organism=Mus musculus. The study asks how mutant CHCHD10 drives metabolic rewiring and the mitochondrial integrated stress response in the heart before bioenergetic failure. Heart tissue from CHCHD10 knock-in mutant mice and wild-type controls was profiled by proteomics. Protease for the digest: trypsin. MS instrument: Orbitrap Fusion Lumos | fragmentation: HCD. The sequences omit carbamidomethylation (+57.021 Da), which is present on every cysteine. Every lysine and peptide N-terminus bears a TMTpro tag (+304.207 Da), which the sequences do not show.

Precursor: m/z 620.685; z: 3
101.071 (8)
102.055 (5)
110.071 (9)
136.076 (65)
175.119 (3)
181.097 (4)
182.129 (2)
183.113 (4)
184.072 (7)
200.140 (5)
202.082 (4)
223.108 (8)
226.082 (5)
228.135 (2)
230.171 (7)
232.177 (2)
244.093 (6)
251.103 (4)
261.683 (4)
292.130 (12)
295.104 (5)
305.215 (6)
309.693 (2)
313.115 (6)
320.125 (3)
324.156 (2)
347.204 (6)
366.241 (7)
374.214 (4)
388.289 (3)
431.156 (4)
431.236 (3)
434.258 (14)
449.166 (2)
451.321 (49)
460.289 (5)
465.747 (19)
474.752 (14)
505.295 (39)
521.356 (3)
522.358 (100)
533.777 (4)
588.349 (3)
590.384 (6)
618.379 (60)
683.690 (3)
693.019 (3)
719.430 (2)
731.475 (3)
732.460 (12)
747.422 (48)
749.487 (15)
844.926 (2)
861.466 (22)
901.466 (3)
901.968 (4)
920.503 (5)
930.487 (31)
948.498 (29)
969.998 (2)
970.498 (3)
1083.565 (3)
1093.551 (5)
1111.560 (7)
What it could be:
1. EAIENSYQVAK - almost certain
Modifications: only the fixed ones; Molecular formula: C70[13C]14H136N16[15N]4O26; Theoretical neutral mass: 1859.0286 Da; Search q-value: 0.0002; Stretches of unproven order: Q8-V9
Peak identities: 522.358: y2; 136.076: immonium Y; 618.379: b3; 451.321: y1; 747.422: b4; 505.295: b2; 930.487: b6-H2O; 948.498: b6; 861.466: b5; 749.487: y4; 434.258: b1; 732.460: y4-NH3; 292.130: YQ internal; 223.108: SY-CO internal; 101.071: immonium Q; 1111.560: b7; 184.072: NS-H2O internal; 244.093: EN internal; 590.384: a3; 305.215: cleaved tag; 226.082: EN-H2O internal; 920.503: a6; 200.140: QV-CO internal; 102.055: immonium E; 1093.551: b7-H2O; 202.082: NS internal; 251.103: SY internal; 261.683: y2²⁺; 731.475: y4-H2O; 1083.565: a7; 719.430: a4; 228.135: QV internal